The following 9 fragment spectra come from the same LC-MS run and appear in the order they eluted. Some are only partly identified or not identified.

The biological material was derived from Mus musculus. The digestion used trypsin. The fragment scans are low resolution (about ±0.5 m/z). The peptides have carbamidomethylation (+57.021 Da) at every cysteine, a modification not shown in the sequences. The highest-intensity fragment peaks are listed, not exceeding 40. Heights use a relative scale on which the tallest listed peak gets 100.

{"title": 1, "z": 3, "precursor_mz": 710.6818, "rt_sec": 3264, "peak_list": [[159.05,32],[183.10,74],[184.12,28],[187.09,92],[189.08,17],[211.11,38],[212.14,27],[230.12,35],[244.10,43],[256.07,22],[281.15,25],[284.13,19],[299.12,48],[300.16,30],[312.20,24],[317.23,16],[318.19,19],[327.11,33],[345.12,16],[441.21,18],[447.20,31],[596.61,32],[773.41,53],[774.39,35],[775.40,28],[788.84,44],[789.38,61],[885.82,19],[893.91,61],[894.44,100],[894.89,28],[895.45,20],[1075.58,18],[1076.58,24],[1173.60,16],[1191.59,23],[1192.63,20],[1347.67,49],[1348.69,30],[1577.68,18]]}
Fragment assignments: a2 159.05, b2 187.09, b3 244.10, a4 317.23, y3 318.19, b4-18 327.11, b4 345.12, y4 447.20, y7 773.41, y15^2 788.84, y17^2 893.91, y10 1075.58, y11-17 1173.60
Putative peptide: AN[+0.9840]GTPITQGVDTSNPTKEGNK
Confidence: moderate, 75%
Lower-ranked matches: ANGTPITQGVDTSN[+0.9840]PTKEGNK - very weak, 15%
The site of the modification is ambiguous.

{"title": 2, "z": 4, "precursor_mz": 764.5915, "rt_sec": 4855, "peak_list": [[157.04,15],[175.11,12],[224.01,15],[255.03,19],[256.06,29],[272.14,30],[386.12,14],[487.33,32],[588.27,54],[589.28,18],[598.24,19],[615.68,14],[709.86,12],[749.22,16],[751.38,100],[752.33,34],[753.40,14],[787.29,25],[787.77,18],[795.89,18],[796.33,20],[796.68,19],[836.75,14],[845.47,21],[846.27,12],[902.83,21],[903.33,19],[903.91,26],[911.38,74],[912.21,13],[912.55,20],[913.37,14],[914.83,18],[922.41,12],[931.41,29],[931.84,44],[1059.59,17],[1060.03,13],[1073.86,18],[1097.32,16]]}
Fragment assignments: y1-18 157.04, y1 175.11, y2-17 255.03, y2 272.14, y3 386.12, y4 487.33, y5 588.27, y5 iso1 589.28, y6 751.38, y6 iso1 752.33, b14-17^2 or b14-18^2 787.29, b14^2 796.33, b15^2 845.47, b16^2 902.83, y7 911.38, y7 iso1 912.21, b17-18^2 922.41, b17^2 931.84, y8 1097.32
Putative peptide: AGLEKNYCRNPDGDVN[+0.9840]GPWCYTTNPR
Confidence: very weak, 35%

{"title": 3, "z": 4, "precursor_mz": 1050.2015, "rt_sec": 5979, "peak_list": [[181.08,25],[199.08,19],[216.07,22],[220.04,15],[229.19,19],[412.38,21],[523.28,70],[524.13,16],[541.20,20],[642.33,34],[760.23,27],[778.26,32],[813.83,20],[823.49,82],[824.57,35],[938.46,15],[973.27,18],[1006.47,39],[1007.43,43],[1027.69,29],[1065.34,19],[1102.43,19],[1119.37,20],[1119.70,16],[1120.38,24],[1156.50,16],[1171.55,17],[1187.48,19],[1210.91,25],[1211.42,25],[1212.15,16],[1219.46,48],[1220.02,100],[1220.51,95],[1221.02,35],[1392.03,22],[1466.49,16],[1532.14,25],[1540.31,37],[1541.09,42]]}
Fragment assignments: y3^2 181.08, a2 220.04, y7^2 412.38, y4 523.28, y4 iso1 524.13, b8-18 760.23, b8 778.26, y7 823.49, y7 iso1 824.57, y8 938.46, b19^2 973.27, b10 1006.47, b11 1119.37, y22-18^2 or y22-17^2 1210.91, y22^2 1219.46, y25^2 1392.03, y28^2 1540.31
Putative peptide: CSETGGSVVELPTVSQEPSGPSDSETDCM[+15.9949]YGN[+0.9840]GKDYRGK
Confidence: weak, 55%

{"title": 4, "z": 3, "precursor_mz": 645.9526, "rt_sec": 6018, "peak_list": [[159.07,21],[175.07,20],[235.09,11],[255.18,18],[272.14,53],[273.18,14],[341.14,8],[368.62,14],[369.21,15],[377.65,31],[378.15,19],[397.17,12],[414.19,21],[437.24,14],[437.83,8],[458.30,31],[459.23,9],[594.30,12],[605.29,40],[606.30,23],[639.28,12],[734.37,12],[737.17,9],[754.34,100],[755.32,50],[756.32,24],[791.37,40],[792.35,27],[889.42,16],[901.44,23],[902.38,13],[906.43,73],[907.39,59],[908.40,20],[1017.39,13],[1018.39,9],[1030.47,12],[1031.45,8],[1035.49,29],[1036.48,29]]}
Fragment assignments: immonium W 159.07, y1 175.07, y2-17 255.18, y2 272.14, b6^2 377.65, b3-17 397.17, b3 414.19, y3 458.30, y3 iso1 459.23, y4 605.29, b5 639.28, y5 734.37, b6 754.34, b6 iso1 755.32, y6 791.37, y6 iso1 792.35, y7-17 889.42, b7 901.44, b7 iso1 902.38, y7 906.43, b8 1030.47, b8 iso1 1031.45, y8 1035.49
Putative peptide: CPRPQDFEN[+0.9840]GEFWPR
Confidence: very strong, 98%
Modifications: deamidation on N9; Matched intensity: 69%

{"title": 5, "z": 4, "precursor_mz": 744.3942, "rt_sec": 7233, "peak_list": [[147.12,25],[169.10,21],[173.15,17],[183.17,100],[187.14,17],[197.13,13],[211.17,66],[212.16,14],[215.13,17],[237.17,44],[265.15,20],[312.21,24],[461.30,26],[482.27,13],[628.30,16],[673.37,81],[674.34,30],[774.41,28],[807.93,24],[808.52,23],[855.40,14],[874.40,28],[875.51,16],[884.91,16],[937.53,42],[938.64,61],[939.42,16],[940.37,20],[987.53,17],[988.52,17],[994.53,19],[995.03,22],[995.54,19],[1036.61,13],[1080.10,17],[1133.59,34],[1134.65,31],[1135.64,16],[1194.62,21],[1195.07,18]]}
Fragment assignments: y1 147.12, a2 183.17, b2 211.17, y4 461.30, y6 673.37, y6 iso1 674.34, y7 774.41, y14^2 807.93, b8 874.40, b8 iso1 875.51, y8 937.53, b9 987.53, y17^2 995.03, y9 1036.61, y10 1133.59
Putative peptide: IPITYNN[+0.9840]GILFIHTDKPVYTPDQSVK
Confidence: weak, 45%
Lower-ranked matches: IPITYN[+0.9840]NGILFIHTDKPVYTPDQSVK - very weak, 10%
The site of the modification is ambiguous.

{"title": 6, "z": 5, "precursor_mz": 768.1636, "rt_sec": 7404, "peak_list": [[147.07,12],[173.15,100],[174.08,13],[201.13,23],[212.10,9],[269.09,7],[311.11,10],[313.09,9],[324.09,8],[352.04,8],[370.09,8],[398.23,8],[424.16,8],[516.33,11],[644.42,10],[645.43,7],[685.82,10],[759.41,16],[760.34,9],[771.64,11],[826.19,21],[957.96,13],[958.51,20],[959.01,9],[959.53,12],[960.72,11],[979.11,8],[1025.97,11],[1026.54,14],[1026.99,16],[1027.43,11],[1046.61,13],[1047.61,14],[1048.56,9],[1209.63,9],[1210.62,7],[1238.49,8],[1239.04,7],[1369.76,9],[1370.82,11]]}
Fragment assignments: y1 147.07, a2 173.15, b2 201.13, y5 516.33, y6 644.42, y12^2 685.82, y7 759.41, y7 iso1 760.34, y20^3 771.64, y17^2 957.96, y9 959.53, y18^2 1026.99, y10 1046.61, y11 1209.63, y11 iso1 1210.62, y21^2 1238.49, y12 1369.76
Putative peptide: SLGPNTCSSNGSSLYFIHGPN[+0.9840]LYCYSSIDKLNAAK
Confidence: weak, 50%
Lower-ranked matches: SLGPNTCSSN[+0.9840]GSSLYFIHGPNLYCYSSIDKLNAAK - very weak, 20%
The site of the modification is ambiguous.

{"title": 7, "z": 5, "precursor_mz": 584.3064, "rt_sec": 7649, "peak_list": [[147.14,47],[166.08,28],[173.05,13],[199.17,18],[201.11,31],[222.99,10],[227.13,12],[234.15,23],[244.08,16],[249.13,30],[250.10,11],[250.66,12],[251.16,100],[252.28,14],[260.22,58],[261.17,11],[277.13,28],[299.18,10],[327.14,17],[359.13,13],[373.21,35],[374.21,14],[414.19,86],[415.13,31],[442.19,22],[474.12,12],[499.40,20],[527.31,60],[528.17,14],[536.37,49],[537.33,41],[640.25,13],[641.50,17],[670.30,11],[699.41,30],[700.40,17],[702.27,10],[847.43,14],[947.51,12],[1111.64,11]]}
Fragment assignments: y1 147.14, b2 251.16, y2 260.22, y3 373.21, b3 414.19, b3 iso1 415.13, b7^2 442.19, b4 527.31, b4 iso1 528.17, y4 536.37, b5 640.25, y5 699.41, y5 iso1 700.40, y7 947.51, b9 1111.64
Putative peptide: IHYLLNEDIMKN[+0.9840]EKDLTFYYLIK
Confidence: moderate, 80%

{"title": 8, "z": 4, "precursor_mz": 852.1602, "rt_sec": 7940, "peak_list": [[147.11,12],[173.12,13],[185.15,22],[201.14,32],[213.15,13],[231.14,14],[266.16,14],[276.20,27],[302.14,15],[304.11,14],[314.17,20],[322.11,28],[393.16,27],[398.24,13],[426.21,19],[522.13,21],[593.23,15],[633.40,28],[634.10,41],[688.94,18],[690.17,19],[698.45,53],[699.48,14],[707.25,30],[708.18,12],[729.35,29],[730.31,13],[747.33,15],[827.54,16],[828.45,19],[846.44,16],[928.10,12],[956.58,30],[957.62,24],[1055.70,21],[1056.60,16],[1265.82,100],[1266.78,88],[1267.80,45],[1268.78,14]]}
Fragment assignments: none
Putative peptide: unassigned

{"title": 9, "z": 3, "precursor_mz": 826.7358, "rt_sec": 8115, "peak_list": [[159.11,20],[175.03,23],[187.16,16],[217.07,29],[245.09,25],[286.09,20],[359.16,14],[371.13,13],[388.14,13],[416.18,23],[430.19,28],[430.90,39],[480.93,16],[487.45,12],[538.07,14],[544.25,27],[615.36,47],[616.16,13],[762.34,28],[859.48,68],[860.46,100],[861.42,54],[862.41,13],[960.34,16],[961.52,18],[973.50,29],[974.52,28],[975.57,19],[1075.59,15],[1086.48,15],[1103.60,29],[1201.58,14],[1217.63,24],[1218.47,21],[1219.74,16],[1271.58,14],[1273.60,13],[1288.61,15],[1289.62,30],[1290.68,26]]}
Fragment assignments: a2 159.11, y1 175.03, b2 187.16, y3 359.16, y4 416.18, y8^2 430.19, y5 544.25, y6 615.36, y7 762.34, y8 859.48, b11-17 960.34, y9 974.52, y9 iso1 975.57, y10-17 1086.48, y10 1103.60, y11-17 1201.58, y12-18 1271.58, y12 1289.62, y12 iso1 1290.68
Putative peptide: VSNGAGSMSVSLVADEN[+0.9840]PFAQGALR
Confidence: very weak, 20%
Lower-ranked matches: VSN[+0.9840]GAGSMSVSLVADENPFAQGALR - very weak, 20%
The site of the modification is ambiguous.